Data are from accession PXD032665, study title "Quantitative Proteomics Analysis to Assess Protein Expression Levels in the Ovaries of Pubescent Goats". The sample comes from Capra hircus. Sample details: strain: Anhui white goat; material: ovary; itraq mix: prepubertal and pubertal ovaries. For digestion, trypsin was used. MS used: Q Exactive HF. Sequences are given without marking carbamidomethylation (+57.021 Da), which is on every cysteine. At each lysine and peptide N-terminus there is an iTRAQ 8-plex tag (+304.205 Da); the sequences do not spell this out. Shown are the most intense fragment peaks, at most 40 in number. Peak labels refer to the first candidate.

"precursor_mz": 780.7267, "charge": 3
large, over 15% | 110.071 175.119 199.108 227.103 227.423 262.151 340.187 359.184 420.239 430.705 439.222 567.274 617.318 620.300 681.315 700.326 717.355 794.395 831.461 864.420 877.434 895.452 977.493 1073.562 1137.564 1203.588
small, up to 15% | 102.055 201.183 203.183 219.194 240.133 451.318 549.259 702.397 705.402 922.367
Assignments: 175.119 is y1 | 262.151 is y2 | 549.259 is y5 | 620.300 is y6 | 717.355 is y7 | 359.184 is y7^2+ | 864.420 is y8 | 977.493 is y9 | 1203.588 is y11 | 420.239 is b1 | 567.274 is b2 | 681.315 is b3 | 794.395 is b4 | 895.452 is b5 | 1137.564 is b7 | 700.326 is y7-17 | 617.318 is b3-64 | 877.434 is b5-18 | 199.108 is internal EP-28 | 227.103 is internal EP | 240.133 is internal PAA | 340.187 is internal LEP | 102.055 is imm E
Ranked matches: {"DM[+15.9949]NLTLEPEIFPAATDSR": "confident, 99%"}
Modifications: oxidation on M2
Calculated mass: 2339.1622 Da
Precursor mass error: -1.7 ppm
Bond coverage: 13 of 17
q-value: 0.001
Order not fixed by the main ion series: L6-E7, P8-E9, A14-D16